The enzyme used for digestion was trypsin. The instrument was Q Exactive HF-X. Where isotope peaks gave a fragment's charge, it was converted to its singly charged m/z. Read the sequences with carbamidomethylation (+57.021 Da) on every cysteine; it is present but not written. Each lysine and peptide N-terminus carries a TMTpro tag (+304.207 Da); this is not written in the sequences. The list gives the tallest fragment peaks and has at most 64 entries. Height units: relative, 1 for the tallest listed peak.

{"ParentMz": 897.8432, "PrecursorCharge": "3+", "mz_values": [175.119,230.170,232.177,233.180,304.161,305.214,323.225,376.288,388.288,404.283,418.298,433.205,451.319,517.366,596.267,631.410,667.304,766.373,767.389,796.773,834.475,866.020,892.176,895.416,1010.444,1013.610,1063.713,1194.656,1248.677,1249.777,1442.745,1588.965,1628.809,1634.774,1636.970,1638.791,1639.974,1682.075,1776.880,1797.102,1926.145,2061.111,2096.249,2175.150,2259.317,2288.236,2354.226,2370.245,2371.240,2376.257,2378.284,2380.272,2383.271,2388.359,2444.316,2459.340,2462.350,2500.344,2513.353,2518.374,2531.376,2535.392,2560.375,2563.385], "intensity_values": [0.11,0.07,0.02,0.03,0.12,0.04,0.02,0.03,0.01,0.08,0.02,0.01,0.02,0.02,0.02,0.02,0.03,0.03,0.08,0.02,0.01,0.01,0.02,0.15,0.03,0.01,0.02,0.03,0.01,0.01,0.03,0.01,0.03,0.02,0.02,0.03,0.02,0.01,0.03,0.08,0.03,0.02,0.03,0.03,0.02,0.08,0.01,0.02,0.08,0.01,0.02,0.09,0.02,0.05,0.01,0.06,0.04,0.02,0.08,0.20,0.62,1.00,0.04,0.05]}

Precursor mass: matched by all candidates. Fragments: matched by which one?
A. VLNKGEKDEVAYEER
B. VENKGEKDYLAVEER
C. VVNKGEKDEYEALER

Option A, VLNKGEKDEVAYEER. Matches among the b and y ions: 24 for A, 8 for B and 6 for C.

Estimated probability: 0.99
Peaks accounted for: 175.12: y1+, 304.16: y2+, 305.21: intact tag, 376.29: a1+, 404.28: b1+, 433.21: y3+, 517.37: b2+, 596.27: y4+, 631.41: b3+, 667.30: y5+, 766.37: y6+, 895.42: y7+, 1010.44: y8+, 1063.71: b4+, 1249.78: b6+, 1442.75: y9+, 1628.81: y11+, 1682.08: b7+, 1797.10: b8+, 1926.15: b9+, 2061.11: y12+, 2096.25: b11+, 2175.15: y13+, 2259.32: b12+, 2288.24: y14+, 2388.36: b13+